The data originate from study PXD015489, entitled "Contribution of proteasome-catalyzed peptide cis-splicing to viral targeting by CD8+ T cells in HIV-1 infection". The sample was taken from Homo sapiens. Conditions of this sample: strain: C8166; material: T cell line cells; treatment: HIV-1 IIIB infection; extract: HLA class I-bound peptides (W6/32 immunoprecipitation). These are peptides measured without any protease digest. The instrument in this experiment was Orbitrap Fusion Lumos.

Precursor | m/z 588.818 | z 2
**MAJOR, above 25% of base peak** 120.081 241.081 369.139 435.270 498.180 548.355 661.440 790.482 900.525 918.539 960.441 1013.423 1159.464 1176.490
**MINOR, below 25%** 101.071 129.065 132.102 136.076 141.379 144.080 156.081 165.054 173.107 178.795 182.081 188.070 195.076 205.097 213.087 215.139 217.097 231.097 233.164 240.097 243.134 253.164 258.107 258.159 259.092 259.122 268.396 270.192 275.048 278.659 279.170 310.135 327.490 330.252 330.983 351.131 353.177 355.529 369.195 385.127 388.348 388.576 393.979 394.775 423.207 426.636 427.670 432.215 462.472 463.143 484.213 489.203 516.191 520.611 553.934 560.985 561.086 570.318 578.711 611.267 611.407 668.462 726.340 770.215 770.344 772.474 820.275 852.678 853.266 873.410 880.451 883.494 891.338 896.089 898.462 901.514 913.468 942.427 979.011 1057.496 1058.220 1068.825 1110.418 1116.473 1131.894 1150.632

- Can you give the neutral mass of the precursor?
  Neutral mass = 2 × (m/z − 1.00728) = 1175.621 Da.

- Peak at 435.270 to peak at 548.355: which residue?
  Peak-to-peak difference 113.085; matches leucine or isoleucine (L/I), residue mass 113.084.

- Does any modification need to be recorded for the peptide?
  Negative.

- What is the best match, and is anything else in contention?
  EEQELLRFL (0.99)

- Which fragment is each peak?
  132.10	y1
279.17	y2
435.27	y3
548.36	y4
661.44	y5
790.48	y6
918.54	y7
259.09	b2
516.19	b4
898.46	b7
772.47	y6-H2O
900.53	y7-H2O
901.51	y7-NH3
241.08	b2-H2O
369.14	b3-H2O
498.18	b4-H2O
611.27	b5-H2O
880.45	b7-H2O
231.10	a2
215.14	internal EL-CO
240.10	internal EQ-H2O
243.13	internal EL
258.11	internal EQ
270.19	internal LR
101.07	immonium Q
120.08	immonium F

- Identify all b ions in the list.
  b2, b4 and b7.

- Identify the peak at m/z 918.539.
  Peak m/z 918.539 -> y7: the last 7 residues (QELLRFL), charge 1+.

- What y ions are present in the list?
  y1, y2, y3, y4, y5, y6 and y7.